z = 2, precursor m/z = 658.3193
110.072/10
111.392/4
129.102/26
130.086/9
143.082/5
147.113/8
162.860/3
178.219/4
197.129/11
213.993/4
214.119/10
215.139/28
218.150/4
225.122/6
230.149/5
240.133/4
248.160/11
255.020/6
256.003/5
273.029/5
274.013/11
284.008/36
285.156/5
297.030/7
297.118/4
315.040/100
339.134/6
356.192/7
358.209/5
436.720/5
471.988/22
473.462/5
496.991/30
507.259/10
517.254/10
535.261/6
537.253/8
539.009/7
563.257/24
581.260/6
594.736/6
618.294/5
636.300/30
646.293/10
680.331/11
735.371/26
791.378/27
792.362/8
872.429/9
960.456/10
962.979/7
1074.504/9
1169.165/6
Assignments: y1+ +K at 147.113, y2+ +T at 248.160, y4+ +MQ at 507.259, y5+ +E at 636.300, y6+ +V at 735.371, y7+ +H at 872.429, y7++ at 436.720, y9++ +NS at 537.253, b5+ at 581.260, b6+ +V at 680.331, y1-H2O+ at 129.102, y1-NH3+ at 130.086, y2-H2O+ at 230.149, y3-H2O+ at 358.209, y5-H2O+ at 618.294, b2-H2O+ at 225.122, b5-H2O+ at 563.257, a2+ at 215.139, immonium H at 110.072
Best hit: EINSHVEMQTK
Match confidence: very strong
Modifications: none | Error: +0.2 ppm | Protein: Thyroxine-binding globulin (SERPINA7, P05543) | Protein positions: 172-182 | Organism: Homo sapiens | Observed mass: 1314.624 Da

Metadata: Sample species: Homo sapiens. Method used for fragmentation: HCD.